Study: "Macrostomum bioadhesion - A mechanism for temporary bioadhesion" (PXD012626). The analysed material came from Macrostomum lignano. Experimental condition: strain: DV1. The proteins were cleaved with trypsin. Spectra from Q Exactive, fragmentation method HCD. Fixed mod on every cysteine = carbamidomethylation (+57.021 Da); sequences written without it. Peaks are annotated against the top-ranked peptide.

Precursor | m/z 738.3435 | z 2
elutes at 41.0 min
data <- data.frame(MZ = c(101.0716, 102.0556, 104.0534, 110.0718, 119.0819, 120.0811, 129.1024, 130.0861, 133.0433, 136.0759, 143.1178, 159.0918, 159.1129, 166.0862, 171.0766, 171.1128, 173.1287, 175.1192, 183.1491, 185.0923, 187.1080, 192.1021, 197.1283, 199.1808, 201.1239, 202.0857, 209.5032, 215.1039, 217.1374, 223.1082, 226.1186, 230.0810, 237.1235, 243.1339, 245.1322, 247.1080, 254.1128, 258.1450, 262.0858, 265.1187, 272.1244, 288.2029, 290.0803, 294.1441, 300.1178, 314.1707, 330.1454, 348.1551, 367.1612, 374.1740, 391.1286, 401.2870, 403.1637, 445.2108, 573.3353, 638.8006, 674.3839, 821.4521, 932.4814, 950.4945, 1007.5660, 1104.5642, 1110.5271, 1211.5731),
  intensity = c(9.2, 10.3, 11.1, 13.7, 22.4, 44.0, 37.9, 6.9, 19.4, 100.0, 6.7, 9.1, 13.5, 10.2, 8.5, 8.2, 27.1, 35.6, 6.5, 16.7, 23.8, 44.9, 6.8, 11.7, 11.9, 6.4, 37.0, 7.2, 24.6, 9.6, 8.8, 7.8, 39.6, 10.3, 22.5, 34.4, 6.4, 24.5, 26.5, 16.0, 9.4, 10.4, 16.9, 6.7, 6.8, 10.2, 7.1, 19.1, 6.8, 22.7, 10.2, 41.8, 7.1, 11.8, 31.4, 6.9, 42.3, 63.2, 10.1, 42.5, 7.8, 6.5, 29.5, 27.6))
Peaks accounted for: 175.1192: y1 +R, 288.2029: y2 +L, 401.2870: y3 +I, 573.3353: y5 +GD, 674.3839: y6 +T, 821.4521: y7 +F, 950.4945: y8 +E, 1110.5271: y9 +C, 1211.5731: y10 +T, 265.1187: b2 +YT, 932.4814: y8-H2O, 247.1080: b2-H2O, 348.1551: b3-H2O, 237.1235: a2, 262.0858: int. TC, 290.0803: int. CE, 391.1286: int. TCE, 102.0556: immonium E, 120.0811: immonium F, 133.0433: immonium C(cam), 136.0759: immonium Y
Sequence: YTTCEFTGDILR 0.99
Modifications: only the fixed ones; Theoretical neutral mass: 1474.6762 Da; Error: -2.6 ppm; Residues whose order the peaks leave open: Y1-T2, G8-D9